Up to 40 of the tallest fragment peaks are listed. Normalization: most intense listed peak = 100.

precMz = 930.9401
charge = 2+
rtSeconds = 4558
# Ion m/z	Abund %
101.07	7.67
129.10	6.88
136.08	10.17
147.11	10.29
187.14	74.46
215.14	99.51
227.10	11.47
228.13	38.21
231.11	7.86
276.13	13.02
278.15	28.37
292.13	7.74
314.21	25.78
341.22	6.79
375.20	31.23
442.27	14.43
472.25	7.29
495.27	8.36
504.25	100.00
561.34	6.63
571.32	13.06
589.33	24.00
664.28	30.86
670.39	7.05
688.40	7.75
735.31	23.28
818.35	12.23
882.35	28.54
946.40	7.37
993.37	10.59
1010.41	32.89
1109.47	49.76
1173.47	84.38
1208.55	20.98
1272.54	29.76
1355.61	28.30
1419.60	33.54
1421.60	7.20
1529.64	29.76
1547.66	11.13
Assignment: TLVQFVYQM(ox)AC(cam)PEMK
Probability: 0.99
Chemical formula: C82H129N19O24S3 | Monoisotopic mass: 1859.8620 Da | Precursor mass error: +2.0 ppm | Intensity explained: 96% | Stretches of unproven order: T1-L2, P12-E13
Labelled peaks: [(129.10, "y1-H2O"), (136.08, "Imm-Y"), (147.11, "y1"), (187.14, "a2"), (215.14, "b2"), (227.10, "PE internal"), (228.13, "VQ internal"), (276.13, "QF internal"), (278.15, "y2"), (292.13, "YQ internal"), (314.21, "b3"), (341.22, "LVQ internal"), (375.20, "VQF internal"), (442.27, "b4"), (504.25, "y4"), (561.34, "a5"), (571.32, "b5-H2O"), (589.33, "b5"), (664.28, "y5"), (670.39, "b6-H2O"), (688.40, "b6"), (735.31, "y6"), (818.35, "y7-CH4SO"), (882.35, "y7"), (946.40, "y8-CH4SO"), (993.37, "y8-NH3"), (1010.41, "y8"), (1109.47, "y9-CH4SO"), (1173.47, "y9"), (1208.55, "y10-CH4SO"), (1272.54, "y10"), (1355.61, "y11-CH4SO"), (1419.60, "y11"), (1529.64, "y12-H2O"), (1547.66, "y12")]

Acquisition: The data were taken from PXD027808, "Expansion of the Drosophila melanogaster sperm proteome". Source organism: Drosophila melanogaster. Sample details: strain: w1118; material: sperm from seminal vesicles; time: 7 days old; medium: cornmeal medium. Digestion: trypsin. Instrument | Q Exactive.